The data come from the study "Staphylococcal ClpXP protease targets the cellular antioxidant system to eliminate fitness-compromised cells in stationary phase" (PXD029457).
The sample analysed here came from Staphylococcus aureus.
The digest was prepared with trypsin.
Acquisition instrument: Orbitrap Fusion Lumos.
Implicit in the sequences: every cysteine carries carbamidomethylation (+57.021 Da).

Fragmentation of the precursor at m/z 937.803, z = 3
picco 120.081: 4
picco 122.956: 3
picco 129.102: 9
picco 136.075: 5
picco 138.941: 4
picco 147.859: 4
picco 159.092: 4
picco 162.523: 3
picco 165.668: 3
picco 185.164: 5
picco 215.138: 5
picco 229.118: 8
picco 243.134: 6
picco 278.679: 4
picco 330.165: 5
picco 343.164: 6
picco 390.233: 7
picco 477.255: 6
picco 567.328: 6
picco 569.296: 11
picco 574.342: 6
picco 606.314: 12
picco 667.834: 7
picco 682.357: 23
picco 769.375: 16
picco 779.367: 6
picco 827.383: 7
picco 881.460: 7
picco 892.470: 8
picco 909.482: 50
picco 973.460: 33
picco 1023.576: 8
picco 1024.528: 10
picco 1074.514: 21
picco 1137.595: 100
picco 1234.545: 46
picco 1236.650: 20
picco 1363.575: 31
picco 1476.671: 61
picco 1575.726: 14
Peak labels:
m/z 120.081: Imm-F
m/z 129.102: y(1)-H2O
m/z 136.075: Imm-Y
m/z 159.092: Imm-W
m/z 215.138: int. LE-CO
m/z 229.118: int. DL
m/z 243.134: int. LE
m/z 343.164: int. DLN
m/z 390.233: y(3)
m/z 567.328: b(4)
m/z 569.296: b(9)²⁺
m/z 606.314: y(5)
m/z 682.357: b(5)
m/z 769.375: y(6)
m/z 779.367: y(13)-H2O²⁺
m/z 892.470: b(7)-NH3
m/z 909.482: b(7)
m/z 973.460: y(8)
m/z 1074.514: y(9)
m/z 1137.595: b(9)
m/z 1234.545: y(10)
m/z 1236.650: b(10)
m/z 1363.575: y(11)
m/z 1476.671: y(12)
m/z 1575.726: y(13)
Ranking:
* (ac)-LPWKDLNIDVVLECTGFYTDKDK | 0.85
* something unlisted | 0.15
Chemical formula: C128H195N29O40S; Calculated monoisotopic mass: 2810.3837 Da; Matched intensity: 86%; Backbone bonds with an ion: 13 of 22; Observed mass: 2810.387 Da